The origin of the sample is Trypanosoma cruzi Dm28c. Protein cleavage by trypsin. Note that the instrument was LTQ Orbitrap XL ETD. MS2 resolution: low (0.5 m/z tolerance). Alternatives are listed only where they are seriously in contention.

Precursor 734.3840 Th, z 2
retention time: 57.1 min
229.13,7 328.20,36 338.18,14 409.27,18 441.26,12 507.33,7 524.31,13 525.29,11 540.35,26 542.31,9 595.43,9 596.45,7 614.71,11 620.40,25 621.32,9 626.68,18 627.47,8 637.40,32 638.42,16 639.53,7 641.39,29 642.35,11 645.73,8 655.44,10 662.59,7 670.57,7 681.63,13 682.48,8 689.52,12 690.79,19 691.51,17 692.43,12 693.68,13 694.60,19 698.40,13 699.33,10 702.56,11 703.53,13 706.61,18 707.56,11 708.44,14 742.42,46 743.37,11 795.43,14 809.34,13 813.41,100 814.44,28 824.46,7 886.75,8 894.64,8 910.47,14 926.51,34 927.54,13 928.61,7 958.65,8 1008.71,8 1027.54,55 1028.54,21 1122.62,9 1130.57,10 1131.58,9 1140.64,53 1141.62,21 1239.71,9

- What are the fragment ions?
  y2 +YR (338.18) | y3 +A (409.27) | y4 +M (540.35) | y5 +T (641.39) | y6 +T (742.42) | y7 +A (813.41) | y8 +I (926.51) | y9 +T (1027.54) | y10 +L (1140.64) | y11 +V (1239.71) | y11++ (620.40) | b2 +NN (229.13) | b3 +V (328.20) | b4 +L (441.26) | b5 +T (542.31) | b6 +I (655.44) | b11 (1130.57) | y7-H2O (795.43) | y10-H2O (1122.62) | b5-H2O (524.31) | b6-H2O (637.40) | b7-H2O (708.44) | b9-H2O (910.47) | a7 (698.40) | y5 isotope (642.35) | y6 isotope (743.37) | y7 isotope (814.44) | y8 isotope (927.54) | y9 isotope (1028.54) | y10 isotope (1141.62)

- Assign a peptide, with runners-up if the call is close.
  NNVLTIATTMAYR
Posterior probability: 0.99

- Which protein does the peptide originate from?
  Large ribosomal subunit protein eL22 (C3747_33g1397c, A0A2V2X7V0), residues 74 to 86 (shared; other genes: 1).

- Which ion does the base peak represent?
  m/z: 813.41 | Ion: y7 | Description: the last 7 residues (ATTMAYR), charge 1+

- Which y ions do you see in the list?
  y2, y3, y4, y5, y6, y7, y8, y9, y10 and y11.

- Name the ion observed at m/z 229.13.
  m/z 229.13 represents b2, namely the first 2 residues (NN), charge 1+.